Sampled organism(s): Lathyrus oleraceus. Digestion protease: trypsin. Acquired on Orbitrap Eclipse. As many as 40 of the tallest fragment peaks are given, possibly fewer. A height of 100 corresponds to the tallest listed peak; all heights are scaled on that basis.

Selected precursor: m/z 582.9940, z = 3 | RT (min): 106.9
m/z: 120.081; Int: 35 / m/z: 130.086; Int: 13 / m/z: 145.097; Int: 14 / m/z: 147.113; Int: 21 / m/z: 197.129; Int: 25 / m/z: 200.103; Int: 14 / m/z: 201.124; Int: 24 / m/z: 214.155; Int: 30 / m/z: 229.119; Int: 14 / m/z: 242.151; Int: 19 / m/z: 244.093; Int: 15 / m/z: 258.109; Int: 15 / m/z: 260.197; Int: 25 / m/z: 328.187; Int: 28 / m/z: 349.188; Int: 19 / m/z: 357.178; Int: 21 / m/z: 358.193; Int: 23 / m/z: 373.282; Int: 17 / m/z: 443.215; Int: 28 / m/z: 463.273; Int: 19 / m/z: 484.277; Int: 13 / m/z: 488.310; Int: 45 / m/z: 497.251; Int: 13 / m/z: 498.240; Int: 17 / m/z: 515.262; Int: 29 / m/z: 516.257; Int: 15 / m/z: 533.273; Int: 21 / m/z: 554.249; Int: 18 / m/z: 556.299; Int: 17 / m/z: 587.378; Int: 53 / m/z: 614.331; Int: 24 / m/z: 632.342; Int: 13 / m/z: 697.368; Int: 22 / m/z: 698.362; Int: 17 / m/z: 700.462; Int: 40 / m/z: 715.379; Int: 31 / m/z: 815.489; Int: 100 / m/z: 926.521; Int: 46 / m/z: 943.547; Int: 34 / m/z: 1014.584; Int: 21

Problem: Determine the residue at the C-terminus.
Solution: Lysine [K].

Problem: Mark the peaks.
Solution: 120.081 (imm(F)); 130.086 (y1-NH3); 147.113 (y1); 200.103 (AQ internal); 201.124 (VT internal); 214.155 (a2); 229.119 (DL internal); 242.151 (b2); 244.093 (QD internal); 260.197 (y2); 328.187 (DLV internal); 357.178 (QDL internal); 373.282 (y3); 443.215 (DLVD internal); 463.273 (y8-H2O^2); 488.310 (y4); 515.262 (b5-H2O); 533.273 (b5); 587.378 (y5); 614.331 (b6-H2O); 632.342 (b6); 700.462 (y6); 715.379 (b7-H2O); 815.489 (y7); 926.521 (y8-NH3); 943.547 (y8); 1014.584 (y9)

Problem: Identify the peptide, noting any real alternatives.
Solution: QIFGSVTAQDLVDIIK
Assignment confidence: secure
Alternatives: none

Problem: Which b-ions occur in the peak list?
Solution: b2, b5 and b6.

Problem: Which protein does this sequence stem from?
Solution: Large ribosomal subunit protein bL9c (RPL9, P11894, Pisum sativum), residues 135 to 150; number of other genes with the same peptide: 1.

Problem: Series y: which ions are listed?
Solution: y1, y2, y3, y4, y5, y6, y7, y8 and y9.

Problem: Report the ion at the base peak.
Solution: What appears at m/z 815.489 is y7, namely the last 7 residues (DLVDIIK), charge 1+.